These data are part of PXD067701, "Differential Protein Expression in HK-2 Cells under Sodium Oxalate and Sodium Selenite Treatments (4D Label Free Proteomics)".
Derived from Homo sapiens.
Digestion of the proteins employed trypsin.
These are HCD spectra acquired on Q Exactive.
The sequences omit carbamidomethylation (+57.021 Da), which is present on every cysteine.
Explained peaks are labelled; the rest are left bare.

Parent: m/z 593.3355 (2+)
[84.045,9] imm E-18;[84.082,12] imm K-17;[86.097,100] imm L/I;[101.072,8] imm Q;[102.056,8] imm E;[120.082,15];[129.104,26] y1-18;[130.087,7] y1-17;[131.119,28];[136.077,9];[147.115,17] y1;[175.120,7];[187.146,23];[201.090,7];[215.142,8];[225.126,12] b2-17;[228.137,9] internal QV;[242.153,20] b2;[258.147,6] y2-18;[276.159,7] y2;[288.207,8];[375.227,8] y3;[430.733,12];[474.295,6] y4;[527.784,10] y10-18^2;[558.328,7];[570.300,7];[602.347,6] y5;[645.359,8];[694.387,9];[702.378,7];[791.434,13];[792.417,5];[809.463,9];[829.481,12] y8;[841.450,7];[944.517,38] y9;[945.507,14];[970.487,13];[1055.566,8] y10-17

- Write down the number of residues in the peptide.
  11 residues.

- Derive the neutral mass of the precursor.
  Neutral mass = 2 × (m/z − 1.00728) = 1184.656 Da.

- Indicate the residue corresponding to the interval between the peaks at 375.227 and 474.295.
  Observed difference: 99.068. Matching residue: valine (V). Residue mass: 99.068.

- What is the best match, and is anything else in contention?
  1. LQDGGLQVVEK: high

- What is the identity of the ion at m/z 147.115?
  At m/z 147.115 the ion is y1, which denotes the last residue (K), charge 1+.

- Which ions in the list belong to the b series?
  b2.

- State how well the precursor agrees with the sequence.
  The computed m/z is 593.3273; the error is therefore +13.8 ppm.

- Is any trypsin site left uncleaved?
  Missed cleavages: none.